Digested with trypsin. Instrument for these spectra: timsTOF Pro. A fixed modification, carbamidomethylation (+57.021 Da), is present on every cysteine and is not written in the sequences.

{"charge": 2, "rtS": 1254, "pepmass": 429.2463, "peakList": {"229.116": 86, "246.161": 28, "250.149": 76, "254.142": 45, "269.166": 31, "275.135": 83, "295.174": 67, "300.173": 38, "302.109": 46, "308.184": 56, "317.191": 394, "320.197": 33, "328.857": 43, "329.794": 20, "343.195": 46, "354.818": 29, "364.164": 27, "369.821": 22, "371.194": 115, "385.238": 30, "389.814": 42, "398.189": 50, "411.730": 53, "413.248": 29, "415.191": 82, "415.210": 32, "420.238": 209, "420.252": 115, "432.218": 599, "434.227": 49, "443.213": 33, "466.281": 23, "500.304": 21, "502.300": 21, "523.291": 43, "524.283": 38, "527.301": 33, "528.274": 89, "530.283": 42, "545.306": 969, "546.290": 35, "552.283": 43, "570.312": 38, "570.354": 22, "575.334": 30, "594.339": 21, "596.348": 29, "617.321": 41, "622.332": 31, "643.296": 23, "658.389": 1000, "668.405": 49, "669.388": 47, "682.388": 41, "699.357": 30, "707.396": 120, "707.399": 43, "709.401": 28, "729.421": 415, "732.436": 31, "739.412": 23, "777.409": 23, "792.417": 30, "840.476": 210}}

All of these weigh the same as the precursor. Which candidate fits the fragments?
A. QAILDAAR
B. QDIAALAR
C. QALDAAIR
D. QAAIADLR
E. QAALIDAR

A

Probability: 99%
Assigned peaks:
- 658.389: y6
- 545.306: y5
- 432.218: y4
- 729.421: y7
- 317.191: y3
- 420.238: prec-H2O 2+
- 371.194: internal LDAA
- 528.274: y5-NH3
- 229.116: internal LD
- 415.191: y4-NH3
- 295.174: b3-H2O
- 523.291: b5-H2O
- 300.173: y3-NH3
- 527.301: y5-H2O
- 246.161: y2